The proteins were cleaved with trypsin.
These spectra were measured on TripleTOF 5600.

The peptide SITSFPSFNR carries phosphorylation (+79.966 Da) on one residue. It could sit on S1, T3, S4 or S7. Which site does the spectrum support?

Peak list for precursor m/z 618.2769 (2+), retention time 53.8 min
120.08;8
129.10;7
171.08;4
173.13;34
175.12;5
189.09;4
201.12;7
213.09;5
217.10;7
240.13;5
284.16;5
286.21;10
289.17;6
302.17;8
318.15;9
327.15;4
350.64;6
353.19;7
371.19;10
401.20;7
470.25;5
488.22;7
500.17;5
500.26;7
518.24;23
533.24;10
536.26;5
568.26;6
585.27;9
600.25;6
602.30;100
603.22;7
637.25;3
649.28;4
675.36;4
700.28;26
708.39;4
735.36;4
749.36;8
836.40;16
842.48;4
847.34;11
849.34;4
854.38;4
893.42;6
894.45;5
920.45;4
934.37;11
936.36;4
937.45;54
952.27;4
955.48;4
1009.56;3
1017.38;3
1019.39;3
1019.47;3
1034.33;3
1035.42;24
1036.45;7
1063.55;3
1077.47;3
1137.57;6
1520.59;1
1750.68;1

S7 accounts for y4 at 603.22, y5 at 700.28 and y6 at 847.34, which S4 cannot do. Fits S7, not T3: y5 at 700.28, y6 at 847.34 and y7 at 934.37. Evidence: y5 at 700.28, y6 at 847.34 and y8 at 1035.42. Fits S7. Does not fit S1. The modified site is S7, giving SITSFPS(+79.97)FNR.

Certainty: confident
Marked peaks:
  120.08 imm. F
  173.13 a2
  175.12 y1
  201.12 b2
  284.16 b3-H2O
  302.17 b3
  350.64 y5++
  371.19 b4-H2O
  536.26 b5
  602.30 y5-H3PO4
  603.22 y4
  700.28 y5
  749.36 y6-H3PO4
  836.40 y7-H3PO4
  847.34 y6
  934.37 y7
  937.45 y8-H3PO4
  1035.42 y8